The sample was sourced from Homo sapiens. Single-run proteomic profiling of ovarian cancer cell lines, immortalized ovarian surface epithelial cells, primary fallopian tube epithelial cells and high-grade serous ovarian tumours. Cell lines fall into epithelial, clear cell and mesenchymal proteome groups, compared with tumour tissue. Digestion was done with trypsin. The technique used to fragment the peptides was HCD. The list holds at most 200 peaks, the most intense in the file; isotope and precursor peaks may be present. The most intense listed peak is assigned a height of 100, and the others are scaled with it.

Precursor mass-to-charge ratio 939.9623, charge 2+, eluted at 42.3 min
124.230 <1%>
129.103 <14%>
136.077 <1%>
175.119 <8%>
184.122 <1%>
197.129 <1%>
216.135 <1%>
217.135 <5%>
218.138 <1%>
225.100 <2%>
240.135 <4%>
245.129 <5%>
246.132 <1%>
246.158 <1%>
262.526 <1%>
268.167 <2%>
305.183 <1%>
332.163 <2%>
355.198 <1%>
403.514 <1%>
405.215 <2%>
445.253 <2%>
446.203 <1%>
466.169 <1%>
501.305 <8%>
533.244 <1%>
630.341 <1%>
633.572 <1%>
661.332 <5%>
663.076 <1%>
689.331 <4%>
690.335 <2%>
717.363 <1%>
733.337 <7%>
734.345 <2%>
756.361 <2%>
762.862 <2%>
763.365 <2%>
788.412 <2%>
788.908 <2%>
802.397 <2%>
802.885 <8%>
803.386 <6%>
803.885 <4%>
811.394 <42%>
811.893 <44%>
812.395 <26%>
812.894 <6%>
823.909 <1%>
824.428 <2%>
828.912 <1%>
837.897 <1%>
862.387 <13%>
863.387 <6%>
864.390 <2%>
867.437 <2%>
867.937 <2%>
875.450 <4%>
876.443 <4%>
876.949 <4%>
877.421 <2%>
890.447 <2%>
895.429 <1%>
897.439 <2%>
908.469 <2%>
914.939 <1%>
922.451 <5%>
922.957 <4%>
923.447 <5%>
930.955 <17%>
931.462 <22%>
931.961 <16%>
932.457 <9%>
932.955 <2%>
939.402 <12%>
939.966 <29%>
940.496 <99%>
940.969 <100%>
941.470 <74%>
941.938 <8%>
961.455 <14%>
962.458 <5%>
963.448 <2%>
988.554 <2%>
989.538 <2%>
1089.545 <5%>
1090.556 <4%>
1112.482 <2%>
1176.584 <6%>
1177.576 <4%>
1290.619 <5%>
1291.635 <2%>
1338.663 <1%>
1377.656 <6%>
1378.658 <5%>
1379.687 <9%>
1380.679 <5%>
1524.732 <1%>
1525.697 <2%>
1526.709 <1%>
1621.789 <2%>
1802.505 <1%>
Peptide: EKPFSNSKVEC[+57.0215]QAQAR
Chance of being right: 0.99
PTMs: carbamidomethylation on C11; Calculated mass: 1877.9054 Da; Error: +2.5 ppm; From protein: Nuclear autoantigen Sp-100 (SP100, P23497); Residues: 299-314; Organism: Homo sapiens
What each peak is: 811.893 -> y14^2+i, 811.394 -> y14^2, 939.966 -> precursor^2, 812.395 -> y14^2+2i, 931.462 -> precursor-H2O^2+i, 930.955 -> precursor-H2O^2, 931.961 -> precursor-H2O^2+2i, 961.455 -> y8, 862.387 -> y7, 932.457 -> precursor-H2O^2+3i, 175.119 -> y1, 802.885 -> y14-NH3^2, 733.337 -> y6, 1377.656 -> y12, 812.894 -> y14^2+3i, 1176.584 -> y10, 863.387 -> y7+i, 803.386 -> y14-NH3^2+i, 217.135 -> internal PF-CO, 962.458 -> y8+i, 1290.619 -> y11, 661.332 -> internal PFSNSK, 1378.658 -> y12+i, 1089.545 -> y9, 245.129 -> internal PF, 803.885 -> y14-NH3^2+2i, 689.331 -> y12^2, 240.135 -> b2-H2O, 875.450 -> y15^2, 1090.556 -> y9+i, 762.862 -> y13^2, 763.365 -> y13^2+i, 332.163 -> internal PFS, 864.390 -> y7+2i, 734.345 -> y6+i, 1621.789 -> y14, 445.253 -> y4, 446.203 -> internal PFSN, 216.135 -> internal SK, 1524.732 -> y13, 355.198 -> b3, 246.158 -> y2, 246.132 -> internal PF+i, 218.138 -> internal PF-CO+i